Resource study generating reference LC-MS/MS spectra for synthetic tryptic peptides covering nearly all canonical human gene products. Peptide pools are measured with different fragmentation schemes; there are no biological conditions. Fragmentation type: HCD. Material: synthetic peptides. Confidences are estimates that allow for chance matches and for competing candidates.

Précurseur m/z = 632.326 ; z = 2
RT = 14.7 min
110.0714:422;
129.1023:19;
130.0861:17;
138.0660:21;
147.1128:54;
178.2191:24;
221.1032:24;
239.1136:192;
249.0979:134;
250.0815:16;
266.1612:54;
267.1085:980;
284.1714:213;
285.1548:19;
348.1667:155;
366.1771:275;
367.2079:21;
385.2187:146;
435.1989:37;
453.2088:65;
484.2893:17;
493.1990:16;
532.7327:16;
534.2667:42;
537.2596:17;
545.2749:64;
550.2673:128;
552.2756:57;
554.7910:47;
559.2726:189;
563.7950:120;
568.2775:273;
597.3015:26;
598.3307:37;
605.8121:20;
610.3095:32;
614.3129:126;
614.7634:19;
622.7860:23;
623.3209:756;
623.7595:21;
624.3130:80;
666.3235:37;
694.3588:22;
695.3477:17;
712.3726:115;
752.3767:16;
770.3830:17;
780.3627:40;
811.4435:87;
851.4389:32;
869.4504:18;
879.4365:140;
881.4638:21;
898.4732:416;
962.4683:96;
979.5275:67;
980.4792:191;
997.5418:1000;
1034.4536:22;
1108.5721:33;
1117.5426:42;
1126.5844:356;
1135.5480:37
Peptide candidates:
1) HEVSVNNVTHK [99%]
Modifications: none; Calculated monoisotopic mass: 1262.6367 Da; Explained intensity: 88%; Bond coverage: 10 of 10; Measured neutral mass: 1262.637 Da
What each peak is:
- y1, 147.1128
- y2, 284.1714
- y3, 385.2187
- y4, 484.2893
- y5, 598.3307
- y6, 712.3726
- y7, 811.4435
- y8, 898.4732
- y9, 997.5418
- y10, 1126.5844
- y10++, 563.7950
- b2, 267.1085
- b3, 366.1771
- b4, 453.2088
- b5, 552.2756
- b6, 666.3235
- b7, 780.3627
- b8, 879.4365
- b9, 980.4792
- b10, 1117.5426
- b10++, 559.2726
- y1-H2O, 129.1023
- y1-NH3, 130.0861
- y2-H2O, 266.1612
- y3-H2O, 367.2079
- y6-H2O, 694.3588
- y6-NH3, 695.3477
- y9-H2O, 979.5275
- y10-H2O, 1108.5721
- y10-H2O++, 554.7910
- b2-H2O, 249.0979
- b3-H2O, 348.1667
- b4-H2O, 435.1989
- b5-H2O, 534.2667
- b9-H2O, 962.4683
- b10-H2O++, 550.2673
- a2, 239.1136
- a8, 851.4389
- precursor-H2O++, 623.3209
- immonium H, 110.0714